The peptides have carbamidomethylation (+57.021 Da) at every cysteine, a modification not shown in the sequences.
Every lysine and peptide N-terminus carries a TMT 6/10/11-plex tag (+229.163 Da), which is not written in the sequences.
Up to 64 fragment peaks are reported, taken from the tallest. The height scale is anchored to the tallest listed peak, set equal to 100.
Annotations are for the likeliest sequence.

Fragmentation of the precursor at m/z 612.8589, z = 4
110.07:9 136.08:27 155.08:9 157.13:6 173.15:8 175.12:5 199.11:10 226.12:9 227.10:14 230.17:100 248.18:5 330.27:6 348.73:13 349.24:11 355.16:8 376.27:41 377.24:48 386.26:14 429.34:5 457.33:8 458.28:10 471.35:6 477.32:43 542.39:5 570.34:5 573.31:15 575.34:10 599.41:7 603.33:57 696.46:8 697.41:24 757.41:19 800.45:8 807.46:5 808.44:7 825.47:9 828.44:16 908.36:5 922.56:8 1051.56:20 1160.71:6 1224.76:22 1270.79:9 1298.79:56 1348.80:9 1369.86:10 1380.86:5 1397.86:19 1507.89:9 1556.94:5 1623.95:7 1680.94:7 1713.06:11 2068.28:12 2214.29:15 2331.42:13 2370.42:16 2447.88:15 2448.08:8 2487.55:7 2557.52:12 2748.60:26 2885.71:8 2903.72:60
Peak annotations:
376.27,y_1 +K
477.32,y_2 +T
697.41,y_4 +GY
825.47,y_5 +Q
1051.56,y_7 +PE
1507.89,y_9 +KV
377.24,b_1 +F
603.33,b_3 +PE
757.41,b_5 +PG
828.44,b_6 +A
1298.79,b_8 +IK
1397.86,b_9 +V
1623.95,b_11 +PE
807.46,y_5-H2O
808.44,y_5-NH3
349.24,a_1
575.34,a_3
800.45,a_6
1270.79,a_8
1369.86,a_9
155.08,int PG
199.11,int PE-CO
226.12,int PGA
227.10,int PE
355.16,int PEQ
429.34,int KV-CO
457.33,int KV
471.35,int IK
542.39,int AIK
599.41,int GAIK
696.46,int PGAIK
136.08,immonium Y
230.17,intact tag
Top candidate: FPEPGAIKVPEQGYTK
Probability correct: 0.99
Molecular formula: C106[13C]12H185N22[15N]3O30
Precursor mass error: +1.3 ppm
Intensity explained: 64%
Cleavages seen: 11 of 15
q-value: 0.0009

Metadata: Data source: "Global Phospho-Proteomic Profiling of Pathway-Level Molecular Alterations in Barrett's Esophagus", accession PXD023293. The origin of the sample is Homo sapiens. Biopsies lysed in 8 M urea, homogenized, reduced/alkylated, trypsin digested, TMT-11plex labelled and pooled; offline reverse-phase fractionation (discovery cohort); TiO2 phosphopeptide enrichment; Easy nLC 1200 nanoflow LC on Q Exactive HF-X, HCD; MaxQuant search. Conditions of this sample: material: esophageal biopsy; multiplexed: Barrett's esophagus, paired adjacent normal and non-Barrett's control biopsies. Enzyme used for proteolysis: trypsin. Run on Q Exactive HF-X. The peak lists were processed by MaxQuant, which moves fragments of known charge to their 1+ m/z.